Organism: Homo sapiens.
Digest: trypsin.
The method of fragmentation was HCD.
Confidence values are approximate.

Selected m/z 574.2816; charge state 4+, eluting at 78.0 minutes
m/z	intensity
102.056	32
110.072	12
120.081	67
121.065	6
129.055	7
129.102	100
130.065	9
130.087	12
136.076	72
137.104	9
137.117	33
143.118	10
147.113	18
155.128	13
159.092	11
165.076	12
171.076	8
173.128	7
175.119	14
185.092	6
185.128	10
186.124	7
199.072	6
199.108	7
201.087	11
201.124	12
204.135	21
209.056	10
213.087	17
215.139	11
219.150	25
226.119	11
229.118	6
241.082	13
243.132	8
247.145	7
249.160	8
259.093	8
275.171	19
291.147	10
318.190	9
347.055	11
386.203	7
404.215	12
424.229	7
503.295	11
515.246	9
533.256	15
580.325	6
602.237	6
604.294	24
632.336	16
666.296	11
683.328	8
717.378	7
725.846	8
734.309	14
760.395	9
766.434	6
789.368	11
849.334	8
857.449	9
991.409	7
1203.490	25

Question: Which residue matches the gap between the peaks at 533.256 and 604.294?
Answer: That is a gap of 71.038, so it matches alanine (A) (residue mass 71.037).

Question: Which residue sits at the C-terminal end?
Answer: Residue: lysine (K).

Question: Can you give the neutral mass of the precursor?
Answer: Using (m/z − 1.00728) × 4, the mass is 2293.097 Da.

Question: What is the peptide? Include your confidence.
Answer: FVKPGAEN(deam)SRDYPDLAEEAGK
P(correct): 0.99

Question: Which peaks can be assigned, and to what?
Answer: [(147.11, "y1"), (204.14, "y2"), (275.17, "y3"), (404.22, "y4"), (533.26, "y5"), (604.29, "y6"), (717.38, "y7"), (725.85, "y13^2"), (247.15, "b2"), (683.33, "b12^2"), (789.37, "b14^2"), (129.10, "y1-H2O"), (130.09, "y1-NH3"), (186.12, "y2-H2O"), (386.20, "y4-H2O"), (515.25, "y5-H2O"), (219.15, "a2"), (226.12, "int(PGA)"), (102.06, "imm(E)"), (120.08, "imm(F)"), (136.08, "imm(Y)")]

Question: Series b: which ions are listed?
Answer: b2, b12 and b14.

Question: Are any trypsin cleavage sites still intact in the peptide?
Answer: Missed sites: 1, after R10.

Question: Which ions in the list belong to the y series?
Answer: y1, y2, y3, y4, y5, y6, y7 and y13.